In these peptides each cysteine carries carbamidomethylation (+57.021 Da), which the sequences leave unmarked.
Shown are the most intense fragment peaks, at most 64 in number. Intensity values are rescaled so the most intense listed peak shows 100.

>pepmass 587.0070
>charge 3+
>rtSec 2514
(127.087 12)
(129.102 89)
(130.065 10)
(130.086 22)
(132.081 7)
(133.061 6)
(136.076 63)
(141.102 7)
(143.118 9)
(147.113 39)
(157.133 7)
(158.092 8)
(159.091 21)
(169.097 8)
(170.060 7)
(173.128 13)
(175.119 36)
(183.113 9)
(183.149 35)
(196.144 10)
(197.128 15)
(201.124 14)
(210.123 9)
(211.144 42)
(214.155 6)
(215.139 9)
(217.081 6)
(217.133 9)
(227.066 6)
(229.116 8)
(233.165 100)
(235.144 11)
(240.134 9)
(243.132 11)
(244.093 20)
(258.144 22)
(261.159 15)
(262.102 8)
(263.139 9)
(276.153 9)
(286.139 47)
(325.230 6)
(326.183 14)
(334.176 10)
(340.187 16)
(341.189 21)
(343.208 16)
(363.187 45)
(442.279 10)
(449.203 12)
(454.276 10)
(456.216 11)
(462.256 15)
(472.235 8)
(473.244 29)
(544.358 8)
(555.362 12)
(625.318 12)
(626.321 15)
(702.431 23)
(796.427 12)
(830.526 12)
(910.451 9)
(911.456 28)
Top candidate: QLKSNNPFKFLVPAR
Reliability: 90%
Other contenders: nothing close
Modifications: none
Molecular formula: C82H131N23O20
Mass error: +2.9 ppm
Matched intensity: 12%
Bond coverage: 6 of 14
Stretches of unproven order: Q1-F8, P13-A14
Fragment matches: 158.092 is y1-NH3, 175.119 is y1, 214.155 is a2, 326.183 is y3-NH3, 343.208 is y3, 442.279 is y4, 555.362 is y5, 702.431 is y6, 830.526 is y7

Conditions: Digestion enzyme: trypsin. Note that fragmentation was by HCD.